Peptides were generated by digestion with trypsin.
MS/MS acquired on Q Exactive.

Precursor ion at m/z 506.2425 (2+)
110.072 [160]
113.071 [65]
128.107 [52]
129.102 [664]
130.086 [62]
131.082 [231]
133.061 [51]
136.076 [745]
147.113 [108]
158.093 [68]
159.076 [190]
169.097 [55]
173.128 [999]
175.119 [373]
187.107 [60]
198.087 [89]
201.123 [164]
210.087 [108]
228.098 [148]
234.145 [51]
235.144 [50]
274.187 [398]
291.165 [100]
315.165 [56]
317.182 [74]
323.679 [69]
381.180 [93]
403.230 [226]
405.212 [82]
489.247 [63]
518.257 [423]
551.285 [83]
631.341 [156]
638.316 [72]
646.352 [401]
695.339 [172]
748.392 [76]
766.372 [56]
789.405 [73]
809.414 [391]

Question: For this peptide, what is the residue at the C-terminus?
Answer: Residue: lysine (K).

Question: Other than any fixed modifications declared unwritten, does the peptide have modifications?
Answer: Yes. Modification(s): oxidation on M9.

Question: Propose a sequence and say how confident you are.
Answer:
1. ASSAGSGIM(ox)SK [99%]

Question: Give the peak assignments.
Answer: y1-H2O 129.10, a2 131.08, b2 159.08, y7 695.34, y7-CH4SO 631.34, b3-H2O 228.10, y1 147.11, y3 381.18, y5 551.29, y3-CH4SO 317.18, y9-CH4SO 789.41, y6 638.32, y1-NH3 130.09, y8 766.37, y2 234.15

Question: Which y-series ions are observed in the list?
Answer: y1, y2, y3, y5, y6, y7 and y8.

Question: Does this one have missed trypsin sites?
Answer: No missed cleavages.